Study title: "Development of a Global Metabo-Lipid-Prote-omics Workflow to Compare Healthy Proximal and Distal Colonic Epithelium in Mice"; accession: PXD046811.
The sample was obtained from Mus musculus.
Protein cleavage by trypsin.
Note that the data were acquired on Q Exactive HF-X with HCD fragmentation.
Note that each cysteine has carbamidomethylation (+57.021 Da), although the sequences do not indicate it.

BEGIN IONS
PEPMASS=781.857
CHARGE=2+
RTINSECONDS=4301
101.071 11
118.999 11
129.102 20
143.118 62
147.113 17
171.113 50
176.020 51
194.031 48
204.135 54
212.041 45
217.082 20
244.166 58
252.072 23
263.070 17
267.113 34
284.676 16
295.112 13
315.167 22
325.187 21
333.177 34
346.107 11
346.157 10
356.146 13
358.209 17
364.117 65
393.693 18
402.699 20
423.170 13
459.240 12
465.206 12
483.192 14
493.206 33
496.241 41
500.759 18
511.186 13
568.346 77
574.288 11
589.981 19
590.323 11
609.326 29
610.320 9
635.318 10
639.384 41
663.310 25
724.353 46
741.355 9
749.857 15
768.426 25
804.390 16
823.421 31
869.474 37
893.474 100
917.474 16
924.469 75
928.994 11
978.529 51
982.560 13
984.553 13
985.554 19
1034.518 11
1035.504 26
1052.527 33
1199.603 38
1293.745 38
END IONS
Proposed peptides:
* TDM(ox)FQTVDLYEGK (confidence 0.99)
Molecular formula: C68H103N15O25S | Monoisotopic mass: 1561.6970 Da | From protein: Transgelin (Tagln, P37804) | Order not fixed by the main ion series: T1-D2
What each peak is: 101.071 Q immonium; 129.102 y1-H2O; 147.113 y1; 204.135 y2; 217.082 b2; 315.167 y3-H2O; 333.177 y3; 346.107 b3-H2O; 364.117 b3; 423.170 int(M(ox)FQ); 483.192 a4; 496.241 y4; 511.186 b4; 609.326 y5; 724.353 y6; 749.857 p-CH4SO++; 823.421 y7; 924.469 y8; 1034.518 y9-H2O; 1035.504 y9-NH3; 1052.527 y9; 1199.603 y10